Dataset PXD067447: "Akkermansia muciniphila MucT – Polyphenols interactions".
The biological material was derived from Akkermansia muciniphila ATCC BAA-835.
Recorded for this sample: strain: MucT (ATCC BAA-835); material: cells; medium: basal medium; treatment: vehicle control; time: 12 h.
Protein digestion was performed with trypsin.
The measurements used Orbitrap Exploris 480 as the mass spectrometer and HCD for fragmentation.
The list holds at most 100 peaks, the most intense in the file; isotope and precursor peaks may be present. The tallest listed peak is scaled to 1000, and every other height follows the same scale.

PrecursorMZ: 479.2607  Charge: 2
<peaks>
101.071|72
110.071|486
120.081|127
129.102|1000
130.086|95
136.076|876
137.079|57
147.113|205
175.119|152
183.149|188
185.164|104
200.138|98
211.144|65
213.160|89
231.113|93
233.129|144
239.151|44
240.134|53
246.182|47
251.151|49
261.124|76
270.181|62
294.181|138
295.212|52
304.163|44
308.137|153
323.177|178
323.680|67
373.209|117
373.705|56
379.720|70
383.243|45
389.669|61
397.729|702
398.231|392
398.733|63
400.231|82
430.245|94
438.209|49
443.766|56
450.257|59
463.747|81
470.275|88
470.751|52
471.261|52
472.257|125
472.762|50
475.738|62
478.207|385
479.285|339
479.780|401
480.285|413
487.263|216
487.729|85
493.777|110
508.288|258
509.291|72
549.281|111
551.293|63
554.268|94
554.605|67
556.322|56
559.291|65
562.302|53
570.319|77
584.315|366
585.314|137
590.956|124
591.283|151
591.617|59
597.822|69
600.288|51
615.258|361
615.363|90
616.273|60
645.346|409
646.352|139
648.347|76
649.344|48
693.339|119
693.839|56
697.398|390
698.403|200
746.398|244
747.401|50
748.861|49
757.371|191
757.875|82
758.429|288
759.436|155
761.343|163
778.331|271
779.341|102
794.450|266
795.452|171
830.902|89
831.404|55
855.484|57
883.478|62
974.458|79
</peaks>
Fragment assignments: y1+ 147.113 | y2+ 246.182 | y3+ 383.243 | y4+ 470.275 | y5+ 584.315 | y6+ 697.398 | y7+ 794.450 | y7++ 397.729 | b2+ 261.124 | y1-H2O+ 129.102 | y1-NH3+ 130.086 | a2+ 233.129 | p-NH3++ 470.751 | int NSHV 438.209 | int PINSH 549.281 | int PINSHV 648.347 | imm. H 110.071 | imm. Y 136.076 | imm. Y isotope 137.079 | y7++ isotope 398.231 | y7++ 2nd isotope 398.733 | y5+ isotope 585.314 | y6+ isotope 698.403 | y7+ isotope 795.452
Putative IDs:
#1 YPINSHVK: 0.99
Modifications: none | Explained intensity: 40% | Bonds covered: 7 of 7 | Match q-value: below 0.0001 | Protein match: 30S ribosomal protein S1 (Amuc_0247, B2UME1) | Position in protein: 268-275 | Species: Akkermansia muciniphila | Order taken from the database: none